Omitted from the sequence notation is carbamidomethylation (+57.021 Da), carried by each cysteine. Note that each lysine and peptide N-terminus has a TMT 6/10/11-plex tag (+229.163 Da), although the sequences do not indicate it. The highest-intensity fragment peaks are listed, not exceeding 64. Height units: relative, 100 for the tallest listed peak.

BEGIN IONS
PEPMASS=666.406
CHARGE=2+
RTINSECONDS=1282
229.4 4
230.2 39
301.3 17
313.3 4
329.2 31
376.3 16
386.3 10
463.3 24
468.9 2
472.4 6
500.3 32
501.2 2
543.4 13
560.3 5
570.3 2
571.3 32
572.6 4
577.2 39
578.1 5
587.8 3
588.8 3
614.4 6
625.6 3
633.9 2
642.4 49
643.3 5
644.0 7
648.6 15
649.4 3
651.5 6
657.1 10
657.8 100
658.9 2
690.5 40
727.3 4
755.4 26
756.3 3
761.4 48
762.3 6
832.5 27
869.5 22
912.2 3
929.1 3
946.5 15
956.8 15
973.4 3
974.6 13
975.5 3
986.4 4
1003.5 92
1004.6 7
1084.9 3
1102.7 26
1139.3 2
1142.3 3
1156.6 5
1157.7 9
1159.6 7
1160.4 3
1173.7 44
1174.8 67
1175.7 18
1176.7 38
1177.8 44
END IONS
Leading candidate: VGNAALNSK - high
Mods: only the fixed ones; Calculated monoisotopic mass: 1330.7974 Da; Cleavages seen: 8 of 8; Order not shown by the fragments: none
Fragment annotation: a1 = 301.3, b1 = 329.2, y1 = 376.3, b2 = 386.3, y2 = 463.3, a3 = 472.4, b3 = 500.3, b3 isotope = 501.2, a4 = 543.4, y3-NH3 = 560.3, b4 = 571.3, y3 = 577.2, y3 isotope = 578.1, a5 = 614.4, b5 = 642.4, b5 isotope = 643.3, p-H2O++ = 657.8, y4 = 690.5, b6 = 755.4, b6 isotope = 756.3, y5 = 761.4, y5 isotope = 762.3, y6 = 832.5, b7 = 869.5, y7 = 946.5, y8 = 1003.5, y8 isotope = 1004.6

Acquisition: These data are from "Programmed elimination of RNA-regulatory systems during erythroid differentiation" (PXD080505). Organisms in this study: Homo sapiens and Mus musculus. Sorted reticulocytes lysed in urea, reduced/alkylated, chloroform-methanol precipitated, Trypsin/LysC digested, TMT labeled, pooled, basic pH reversed-phase fractionated (12 fractions), nanoLC on Accucore C18, Orbitrap Lumos/Ascend with FAIMS in SPS-MS3 mode. Conditions of this sample: material: sorted blood reticulocytes; method: TMT multiplexed, SPS-MS3 with FAIMS; fraction: BPRP fraction 10. The digestion used trypsin. Fragmentation by CID. Expect fragment mass errors of up to 0.5 m/z.